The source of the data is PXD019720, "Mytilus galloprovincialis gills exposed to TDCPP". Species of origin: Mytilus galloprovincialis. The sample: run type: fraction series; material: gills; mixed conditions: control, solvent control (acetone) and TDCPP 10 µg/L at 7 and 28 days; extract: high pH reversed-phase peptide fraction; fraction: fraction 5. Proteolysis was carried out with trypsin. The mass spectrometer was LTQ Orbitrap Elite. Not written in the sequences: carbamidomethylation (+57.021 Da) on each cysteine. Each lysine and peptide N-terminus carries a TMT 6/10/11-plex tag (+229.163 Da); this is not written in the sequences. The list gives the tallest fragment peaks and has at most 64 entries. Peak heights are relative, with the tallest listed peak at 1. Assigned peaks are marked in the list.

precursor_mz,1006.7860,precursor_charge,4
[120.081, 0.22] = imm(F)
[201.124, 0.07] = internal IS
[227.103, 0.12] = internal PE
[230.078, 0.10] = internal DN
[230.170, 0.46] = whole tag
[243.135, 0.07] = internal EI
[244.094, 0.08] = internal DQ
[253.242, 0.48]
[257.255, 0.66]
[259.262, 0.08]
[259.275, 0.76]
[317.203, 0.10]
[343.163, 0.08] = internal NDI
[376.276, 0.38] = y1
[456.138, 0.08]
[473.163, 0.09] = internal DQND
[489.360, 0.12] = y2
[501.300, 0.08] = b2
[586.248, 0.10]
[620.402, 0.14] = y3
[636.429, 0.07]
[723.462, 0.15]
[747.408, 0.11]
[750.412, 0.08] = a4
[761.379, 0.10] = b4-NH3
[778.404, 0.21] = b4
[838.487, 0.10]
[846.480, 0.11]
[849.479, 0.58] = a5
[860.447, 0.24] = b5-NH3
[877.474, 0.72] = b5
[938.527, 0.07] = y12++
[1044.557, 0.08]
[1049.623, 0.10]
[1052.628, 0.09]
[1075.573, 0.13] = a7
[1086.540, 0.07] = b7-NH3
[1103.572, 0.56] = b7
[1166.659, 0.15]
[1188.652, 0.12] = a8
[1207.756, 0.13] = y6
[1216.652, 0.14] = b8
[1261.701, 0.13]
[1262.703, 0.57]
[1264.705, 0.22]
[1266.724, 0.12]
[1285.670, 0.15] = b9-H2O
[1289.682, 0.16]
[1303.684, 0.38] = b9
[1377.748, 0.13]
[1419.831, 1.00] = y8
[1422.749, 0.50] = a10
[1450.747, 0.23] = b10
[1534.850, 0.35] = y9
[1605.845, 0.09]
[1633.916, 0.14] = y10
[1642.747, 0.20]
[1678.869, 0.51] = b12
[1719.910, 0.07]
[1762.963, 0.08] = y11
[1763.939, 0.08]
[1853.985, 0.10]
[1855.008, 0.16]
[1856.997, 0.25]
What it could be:
#1 RDNYVPEISFIDQNDIIEVDPDTKEMLK (near certain)
Modified residues: only the fixed ones
Formula: C170[13C]12H290N39[15N]3O57S
Monoisotopic mass: 4023.1119 Da
Explained intensity: 61%
Protein match: Small ribosomal subunit protein eS17 (MGAL_10B054150, A0A8B6CSI5)
Taxon: Mytilus galloprovincialis
Observed mass: 4023.115 Da
Order not fixed by the main ion series: R1-D2, N3-Y4, P6-E7, I11-D12, Q13-I16, P21-D22, T23-E25